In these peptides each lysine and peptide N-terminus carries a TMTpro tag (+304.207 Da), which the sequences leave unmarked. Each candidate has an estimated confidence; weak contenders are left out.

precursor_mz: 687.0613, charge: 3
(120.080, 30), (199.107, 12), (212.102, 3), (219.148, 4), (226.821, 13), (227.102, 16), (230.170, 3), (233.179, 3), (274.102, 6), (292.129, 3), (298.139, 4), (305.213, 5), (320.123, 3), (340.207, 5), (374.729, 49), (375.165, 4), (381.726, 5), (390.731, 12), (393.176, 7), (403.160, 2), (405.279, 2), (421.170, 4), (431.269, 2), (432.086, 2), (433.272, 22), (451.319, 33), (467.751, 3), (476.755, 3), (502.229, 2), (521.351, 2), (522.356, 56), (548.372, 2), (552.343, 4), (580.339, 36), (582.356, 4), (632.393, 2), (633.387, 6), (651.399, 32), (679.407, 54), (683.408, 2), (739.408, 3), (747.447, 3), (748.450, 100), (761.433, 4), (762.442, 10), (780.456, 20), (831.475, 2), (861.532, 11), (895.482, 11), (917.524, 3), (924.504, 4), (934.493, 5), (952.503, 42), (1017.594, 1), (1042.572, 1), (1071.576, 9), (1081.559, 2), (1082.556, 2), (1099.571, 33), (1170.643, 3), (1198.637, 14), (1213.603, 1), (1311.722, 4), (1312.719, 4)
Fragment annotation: 748.450 = y4 | 522.356 = y2 | 679.407 = b3 | 374.729 = y4(2+) | 952.503 = b6 | 580.339 = b2 | 1099.571 = b7 | 451.319 = y1 | 651.399 = y3 | 120.080 = imm(F) | 433.272 = b1 | 780.456 = b4 | 227.102 = internal PE | 1198.637 = b8 | 199.107 = internal PE-CO | 895.482 = b5 | 861.532 = y5 | 762.442 = b4-H2O | 1071.576 = a7 | 633.387 = y3-H2O | 274.102 = internal TDG | 934.493 = b6-H2O | 305.213 = whole tag | 298.139 = internal PEA | 924.504 = a6 | 1312.719 = b9 13C | 552.343 = a2 | 1311.722 = b9 | 421.170 = internal TDGF | 320.123 = internal DGF | 1170.643 = a8 | 405.279 = a1 | 431.269 = y5(2+) | 1082.556 = b7-H2O 13C | 1081.559 = b7-H2O
Candidate peptides:
1) QFVTDGFVLPEAK | 99%
PTMs: only the fixed ones
Share of listed intensity explained: 86%
From protein: Prolyl oligopeptidase (B9G79_02160, A0A1Z3N4W7)
Location: 176-188
Observed mass: 2058.162 Da

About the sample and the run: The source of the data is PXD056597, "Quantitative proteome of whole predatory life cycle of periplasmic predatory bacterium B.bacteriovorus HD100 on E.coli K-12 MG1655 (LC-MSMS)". The biological material was derived from Bdellovibrio bacteriovorus HD100. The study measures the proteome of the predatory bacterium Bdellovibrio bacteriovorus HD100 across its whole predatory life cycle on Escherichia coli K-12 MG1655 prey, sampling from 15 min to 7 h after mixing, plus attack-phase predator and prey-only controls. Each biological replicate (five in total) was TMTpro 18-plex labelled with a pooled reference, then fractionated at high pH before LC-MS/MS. Cleavage enzyme: trypsin. The experiment used Orbitrap Fusion Lumos as its mass spectrometer.